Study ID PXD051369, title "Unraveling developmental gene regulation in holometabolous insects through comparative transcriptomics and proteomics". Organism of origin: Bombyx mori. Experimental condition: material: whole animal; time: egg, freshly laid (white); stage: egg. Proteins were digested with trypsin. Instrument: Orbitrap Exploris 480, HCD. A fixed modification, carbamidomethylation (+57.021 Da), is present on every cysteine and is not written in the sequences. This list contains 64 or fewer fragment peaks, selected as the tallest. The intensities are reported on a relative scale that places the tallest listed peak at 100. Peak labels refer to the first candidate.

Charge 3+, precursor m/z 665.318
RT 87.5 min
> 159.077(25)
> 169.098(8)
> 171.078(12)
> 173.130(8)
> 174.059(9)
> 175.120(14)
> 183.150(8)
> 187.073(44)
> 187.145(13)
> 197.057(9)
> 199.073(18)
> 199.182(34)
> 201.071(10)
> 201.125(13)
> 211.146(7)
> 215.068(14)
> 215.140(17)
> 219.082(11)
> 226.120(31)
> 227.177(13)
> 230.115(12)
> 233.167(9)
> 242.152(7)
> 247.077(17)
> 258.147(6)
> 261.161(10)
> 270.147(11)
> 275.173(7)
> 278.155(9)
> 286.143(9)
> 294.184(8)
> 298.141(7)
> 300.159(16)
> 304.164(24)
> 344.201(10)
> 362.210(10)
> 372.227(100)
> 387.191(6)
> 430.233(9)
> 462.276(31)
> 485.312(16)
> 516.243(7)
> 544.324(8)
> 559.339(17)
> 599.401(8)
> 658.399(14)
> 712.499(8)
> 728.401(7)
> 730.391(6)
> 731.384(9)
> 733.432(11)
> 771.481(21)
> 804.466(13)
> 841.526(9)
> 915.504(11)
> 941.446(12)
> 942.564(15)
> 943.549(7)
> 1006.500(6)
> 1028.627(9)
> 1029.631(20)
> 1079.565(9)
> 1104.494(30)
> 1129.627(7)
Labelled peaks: y2 = 278.155; y4 = 462.276; y5 = 559.339; y7^2+ = 430.233; y8 = 1006.500; b2 = 247.077; a2 = 219.082
Candidate: MDTSVFGLHM[Oxidation]YHPALMK
Posterior probability: 90%
Chemical formula: C89H136N22O24S3 | Theoretical neutral mass: 1992.9260 Da | Matched intensity: 11% | Bond coverage: 6 of 16 | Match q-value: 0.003 | Protein match: EGF-like domain-containing protein (692651, A0A8R2R6E2) | Protein positions: 545-561 | Taxon: Bombyx mori | Neutral mass: 1992.932 Da
Likely co-fragmented peptide: DALSTQIIIPQK [z=2] - b2 = 187.073; y2 = 275.173; b3 = 300.159; y3 = 372.227; b4 = 387.191; y4 = 485.312